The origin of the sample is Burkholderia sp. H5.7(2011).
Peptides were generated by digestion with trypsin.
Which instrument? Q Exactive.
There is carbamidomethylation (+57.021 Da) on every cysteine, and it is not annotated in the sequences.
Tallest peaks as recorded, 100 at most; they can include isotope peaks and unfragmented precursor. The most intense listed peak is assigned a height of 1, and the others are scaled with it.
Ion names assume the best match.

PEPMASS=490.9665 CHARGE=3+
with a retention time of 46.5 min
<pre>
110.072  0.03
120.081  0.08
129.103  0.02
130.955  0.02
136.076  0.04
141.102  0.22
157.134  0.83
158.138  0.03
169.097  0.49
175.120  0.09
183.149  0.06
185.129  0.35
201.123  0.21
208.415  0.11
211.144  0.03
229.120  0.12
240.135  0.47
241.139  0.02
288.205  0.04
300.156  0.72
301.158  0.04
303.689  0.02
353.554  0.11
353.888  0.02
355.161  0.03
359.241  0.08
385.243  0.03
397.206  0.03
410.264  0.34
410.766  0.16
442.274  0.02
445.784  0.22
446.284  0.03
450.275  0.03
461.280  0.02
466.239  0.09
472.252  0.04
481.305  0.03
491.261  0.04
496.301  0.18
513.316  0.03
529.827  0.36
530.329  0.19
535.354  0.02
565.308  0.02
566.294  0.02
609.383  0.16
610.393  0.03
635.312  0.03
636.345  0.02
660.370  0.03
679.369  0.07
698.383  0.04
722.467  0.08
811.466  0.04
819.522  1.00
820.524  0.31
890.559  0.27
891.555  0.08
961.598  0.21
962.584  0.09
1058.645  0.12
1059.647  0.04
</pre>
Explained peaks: 110.072 -> Imm-H, 141.102 -> internal PA-CO, 157.134 -> a2, 158.138 -> a2+i, 169.097 -> internal PA, 175.120 -> y1, 183.149 -> internal LP-CO, 185.129 -> b2, 201.123 -> internal ID-CO, 211.144 -> internal LP, 229.120 -> internal ID, 240.135 -> internal PAA, 241.139 -> internal PAA+i, 288.205 -> y2, 300.156 -> b3, 301.158 -> b3+i, 359.241 -> y3, 397.206 -> internal DLPA, 410.264 -> y7^2, 410.766 -> y7^2+i, 445.784 -> y8^2, 446.284 -> y8^2+i, 450.275 -> internal PAAPL, 481.305 -> y9^2, 496.301 -> y4, 529.827 -> y10^2, 530.329 -> y10^2+i, 609.383 -> y5, 722.467 -> y6, 819.522 -> y7, 820.524 -> y7+i, 890.559 -> y8, 891.555 -> y8+i, 961.598 -> y9, 1058.645 -> y10, 1059.647 -> y10+i
Possible peptides:
1. AIDLPAAPLLHALR (0.99)
Elemental formula: C68H115N19O17 | Monoisotopic mass: 1469.8718 Da | Precursor error: +4.0 ppm | Bond coverage: 12 of 13 | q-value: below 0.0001 | Source protein: UDP-N-acetylmuramoylalanine--D-glutamate ligase (murD, A0AAQ0F9V3) | Location: 340-353 | Precursor neutral mass: 1469.878 Da